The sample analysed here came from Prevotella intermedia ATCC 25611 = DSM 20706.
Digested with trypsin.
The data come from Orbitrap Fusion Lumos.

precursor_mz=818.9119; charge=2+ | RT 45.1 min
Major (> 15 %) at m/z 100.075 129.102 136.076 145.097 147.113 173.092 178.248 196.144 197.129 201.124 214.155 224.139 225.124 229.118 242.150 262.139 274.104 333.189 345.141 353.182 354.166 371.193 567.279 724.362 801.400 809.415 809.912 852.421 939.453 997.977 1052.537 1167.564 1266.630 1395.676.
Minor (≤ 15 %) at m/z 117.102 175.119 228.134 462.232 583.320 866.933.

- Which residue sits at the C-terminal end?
  Arginine [R].

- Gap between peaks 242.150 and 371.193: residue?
  The difference is 129.043, which corresponds to glutamate (E), residue mass 129.043.

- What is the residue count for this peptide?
  14 residues.

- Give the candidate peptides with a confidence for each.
  QLEVDLSQYVEASR (prob. 99%)

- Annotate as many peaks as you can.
  175.12	y1
333.19	y3
462.23	y4
724.36	y6
852.42	y7
939.45	y8
1052.54	y9
1167.56	y10
1266.63	y11
1395.68	y12
242.15	b2
371.19	b3
224.14	b2-H2O
225.12	b2-NH3
353.18	b3-H2O
354.17	b3-NH3
567.28	b5-H2O
214.16	a2
809.91	precursor-H2O++
201.12	int. LS
229.12	int. EV
136.08	imm(Y)

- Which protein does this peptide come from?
  Tetraacyldisaccharide 4'-kinase (lpxK, A0A2G8I3L2), residues 264 to 277.